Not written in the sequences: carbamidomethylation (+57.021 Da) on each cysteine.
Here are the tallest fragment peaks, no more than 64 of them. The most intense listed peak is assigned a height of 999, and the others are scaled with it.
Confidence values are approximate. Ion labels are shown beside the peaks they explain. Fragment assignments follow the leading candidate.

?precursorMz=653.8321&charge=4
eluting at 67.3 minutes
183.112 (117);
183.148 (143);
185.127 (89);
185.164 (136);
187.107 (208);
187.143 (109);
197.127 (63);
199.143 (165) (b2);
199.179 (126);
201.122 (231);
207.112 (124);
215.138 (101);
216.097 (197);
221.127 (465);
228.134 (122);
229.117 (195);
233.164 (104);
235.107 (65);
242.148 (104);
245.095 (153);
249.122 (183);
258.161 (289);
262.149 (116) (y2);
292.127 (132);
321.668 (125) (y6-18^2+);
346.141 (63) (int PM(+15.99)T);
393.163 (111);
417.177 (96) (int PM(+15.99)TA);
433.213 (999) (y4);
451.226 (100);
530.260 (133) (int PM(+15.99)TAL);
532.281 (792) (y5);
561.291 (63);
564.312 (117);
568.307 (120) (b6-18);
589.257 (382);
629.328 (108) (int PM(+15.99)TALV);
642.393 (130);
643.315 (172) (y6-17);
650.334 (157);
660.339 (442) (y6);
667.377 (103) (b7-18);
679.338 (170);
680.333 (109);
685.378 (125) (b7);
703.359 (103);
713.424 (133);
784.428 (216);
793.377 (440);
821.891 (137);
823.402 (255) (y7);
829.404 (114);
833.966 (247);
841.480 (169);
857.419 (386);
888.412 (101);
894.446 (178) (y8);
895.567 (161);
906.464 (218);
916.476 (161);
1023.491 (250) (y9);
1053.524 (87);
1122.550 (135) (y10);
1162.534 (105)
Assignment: VVNTATVEFPM(+15.99)TALVEAYQVGNSR
Probability: 0.90
Modified residues: oxidation on M11 | Formula: C114H182N30O38S | Mass error: +1.6 ppm | Share of listed intensity explained: 37% | Cleavages seen: 10 of 23 | Residues the ladder does not order: N3-V7, E8-L14, G21-N22, S23-R24

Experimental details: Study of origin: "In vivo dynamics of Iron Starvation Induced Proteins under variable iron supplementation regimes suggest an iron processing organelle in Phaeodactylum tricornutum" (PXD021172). Sample origin: Phaeodactylum tricornutum. Sample conditions: material: cells. Peptides were generated by digestion with trypsin. Instrument: Q Exactive Plus.